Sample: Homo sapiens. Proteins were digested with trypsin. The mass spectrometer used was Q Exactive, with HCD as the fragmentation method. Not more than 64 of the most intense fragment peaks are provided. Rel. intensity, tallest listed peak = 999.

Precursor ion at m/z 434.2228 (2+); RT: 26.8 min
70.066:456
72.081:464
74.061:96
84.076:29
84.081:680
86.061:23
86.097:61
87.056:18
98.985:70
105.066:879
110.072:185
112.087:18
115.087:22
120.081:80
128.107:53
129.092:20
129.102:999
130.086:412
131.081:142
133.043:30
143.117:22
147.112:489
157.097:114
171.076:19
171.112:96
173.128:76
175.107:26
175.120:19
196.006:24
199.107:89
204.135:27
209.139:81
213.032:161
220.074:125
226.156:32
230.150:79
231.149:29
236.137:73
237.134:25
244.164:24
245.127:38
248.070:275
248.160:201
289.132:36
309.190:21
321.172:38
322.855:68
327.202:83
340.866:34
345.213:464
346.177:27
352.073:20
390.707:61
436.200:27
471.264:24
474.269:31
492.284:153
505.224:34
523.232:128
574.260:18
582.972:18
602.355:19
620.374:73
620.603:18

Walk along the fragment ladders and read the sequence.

The neutral mass of the precursor (m/z 434.2228, 2+) is 866.431 Da.

Reading from the C-terminal end, the y series starts at water plus a proton (19.018):
y1 147.112: +128.094 = K
y2 248.160: +101.048 = T
y3 345.213: +97.053 = P
y4 492.284: +147.071 = F
y5 620.374: +128.090 = K
Spacing between the final y ion and MH+: 247.06 = a gap (could be C(+57.02) + S, in either order)

The b ladder begins at 1.007 (a proton) and is read from the N-terminus:
b2 248.070: +247.063 = a gap (could be C(+57.02) + S, in either order)
b4 523.232: +275.162 = a gap (could be F + K, in either order)
Last b ion to MH+ minus water: 326.20 = a gap that this step does not resolve

Partial sequence: [247.063 Da]KFPTK.

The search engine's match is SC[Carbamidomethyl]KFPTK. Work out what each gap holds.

247.063 = SC[Carbamidomethyl] (calculated 247.063)
Calculated mass 866.432 Da; observed 866.431 Da.

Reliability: very strong
Peak labels:
70.07	imm P
74.06	imm T
84.08	imm K-NH3
120.08	imm F
129.10	y1-H2O
130.09	y1-NH3
133.04	imm C(cam)
147.11	y1
220.07	a2
230.15	y2-H2O
248.07	b2
248.16	y2
327.20	y3-H2O
345.21	y3
346.18	internal FPT
390.71	y6^2
436.20	internal C[Carbamidomethyl]KF
474.27	y4-H2O
492.28	y4
505.22	b4-H2O
523.23	b4
620.37	y5